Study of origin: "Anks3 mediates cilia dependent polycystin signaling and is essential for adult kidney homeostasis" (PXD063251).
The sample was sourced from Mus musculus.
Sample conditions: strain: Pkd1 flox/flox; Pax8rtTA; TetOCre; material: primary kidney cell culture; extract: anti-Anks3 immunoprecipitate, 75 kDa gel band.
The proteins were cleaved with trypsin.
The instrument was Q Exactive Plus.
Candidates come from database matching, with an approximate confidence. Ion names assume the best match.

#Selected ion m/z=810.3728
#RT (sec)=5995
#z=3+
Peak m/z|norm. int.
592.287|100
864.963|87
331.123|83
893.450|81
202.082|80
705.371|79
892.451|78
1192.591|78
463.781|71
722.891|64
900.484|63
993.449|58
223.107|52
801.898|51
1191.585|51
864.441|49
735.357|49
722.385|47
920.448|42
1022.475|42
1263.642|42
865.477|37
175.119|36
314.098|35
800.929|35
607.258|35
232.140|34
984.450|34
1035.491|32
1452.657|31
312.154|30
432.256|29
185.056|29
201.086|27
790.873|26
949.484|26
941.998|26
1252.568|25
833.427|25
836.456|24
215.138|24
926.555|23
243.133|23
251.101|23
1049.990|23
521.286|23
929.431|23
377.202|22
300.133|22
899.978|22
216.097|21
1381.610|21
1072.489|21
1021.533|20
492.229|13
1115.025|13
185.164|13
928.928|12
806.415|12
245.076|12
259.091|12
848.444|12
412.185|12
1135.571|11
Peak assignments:
- b3, 331.123
- b2, 202.082
- y16++, 993.449
- y6, 735.357
- b3-NH3, 314.098
- y5, 607.258
- y16-H2O++, 984.450
- y12, 1452.657
- b2-NH3, 185.056
- y13++, 790.873
- y8, 949.484
- y10, 1252.568
- y17++, 1049.990
- y15++ isotope, 929.431
- y3, 377.202
- y11, 1381.610
- y4, 492.229
- y15++, 928.928
- y7, 848.444
Leading candidate: SNELEEFKAEC[Propionamide]ETLKDDTEK (0.75); else other (0.25)
Neutral mass: 2428.097 Da